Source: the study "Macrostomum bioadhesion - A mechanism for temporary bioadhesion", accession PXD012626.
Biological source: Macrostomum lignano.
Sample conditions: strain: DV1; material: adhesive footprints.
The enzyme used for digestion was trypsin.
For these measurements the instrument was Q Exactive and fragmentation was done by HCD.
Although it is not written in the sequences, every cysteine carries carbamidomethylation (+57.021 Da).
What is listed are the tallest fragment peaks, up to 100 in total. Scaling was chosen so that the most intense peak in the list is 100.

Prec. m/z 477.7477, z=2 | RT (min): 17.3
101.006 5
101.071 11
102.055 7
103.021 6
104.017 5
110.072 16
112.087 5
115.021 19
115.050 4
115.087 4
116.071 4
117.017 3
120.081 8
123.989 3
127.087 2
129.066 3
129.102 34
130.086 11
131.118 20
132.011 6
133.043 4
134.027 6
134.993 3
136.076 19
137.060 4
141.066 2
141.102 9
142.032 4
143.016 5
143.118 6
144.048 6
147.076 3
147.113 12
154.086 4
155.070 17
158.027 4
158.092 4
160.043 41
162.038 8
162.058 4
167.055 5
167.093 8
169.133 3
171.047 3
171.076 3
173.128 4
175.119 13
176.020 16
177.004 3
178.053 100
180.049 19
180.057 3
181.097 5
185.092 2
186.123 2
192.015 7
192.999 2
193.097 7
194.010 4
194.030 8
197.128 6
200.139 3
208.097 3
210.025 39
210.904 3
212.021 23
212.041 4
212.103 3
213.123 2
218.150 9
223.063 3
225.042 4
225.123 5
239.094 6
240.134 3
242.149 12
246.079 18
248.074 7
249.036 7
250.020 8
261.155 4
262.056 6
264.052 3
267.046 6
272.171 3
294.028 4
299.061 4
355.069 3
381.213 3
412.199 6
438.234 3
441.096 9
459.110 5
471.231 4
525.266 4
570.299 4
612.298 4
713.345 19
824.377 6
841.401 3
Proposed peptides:
  IQTSSGYAK (confidence 90%)
Error: -1.0 ppm
Share of listed intensity explained: 20%
Backbone bonds with an ion: 8 of 8
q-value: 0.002
Residues the ladder does not order: none
Matched peaks:
y(1)-18	129.102
Y immonium	136.076
y(7)	713.345
y(1)	147.113
b(2)	242.149
Q immonium	101.071
y(1)-17	130.086
y(2)	218.150
y(8)-18(2+)	412.199
y(8)-17	824.377
b(2)-17	225.123
y(5)	525.266
y(6)	612.298
y(3)	381.213
y(2)-18	200.139
y(4)	438.234
y(8)	841.401